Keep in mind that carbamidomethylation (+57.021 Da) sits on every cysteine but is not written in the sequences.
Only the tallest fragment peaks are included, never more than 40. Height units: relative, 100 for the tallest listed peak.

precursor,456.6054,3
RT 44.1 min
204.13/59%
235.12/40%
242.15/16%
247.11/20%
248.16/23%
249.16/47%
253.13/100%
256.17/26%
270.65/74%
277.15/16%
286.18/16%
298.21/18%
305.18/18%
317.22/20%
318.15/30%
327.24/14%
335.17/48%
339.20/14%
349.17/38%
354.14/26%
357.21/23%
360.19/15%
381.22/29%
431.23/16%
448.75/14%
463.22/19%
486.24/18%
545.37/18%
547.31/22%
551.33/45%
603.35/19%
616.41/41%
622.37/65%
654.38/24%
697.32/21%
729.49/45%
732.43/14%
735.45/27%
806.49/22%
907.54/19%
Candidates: {"LALYTALAGIKPH": "99%"}
PTMs: none
Chemical formula: C65H106N16O16
Theoretical neutral mass: 1366.7973 Da
Intensity explained: 38%
Taxon: Galleria mellonella
Cleavage: one end was not made by the enzyme
Matched peaks: y2 = 253.13; y6 = 622.37; y5 = 551.33; y2-H2O = 235.12; y3 = 381.22; y7 = 735.45; int ALA = 256.17; int TALA = 357.21; y8 = 806.49; y9 = 907.54; b3 = 298.21; int TAL = 286.18; int LAG = 242.15

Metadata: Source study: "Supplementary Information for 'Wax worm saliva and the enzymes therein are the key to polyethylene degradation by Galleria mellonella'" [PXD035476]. The sample under study is from Galleria mellonella. Sample details: material: saliva; time: larva; medium: beeswax. The enzyme used for digestion was trypsin. Run on Q Exactive HF.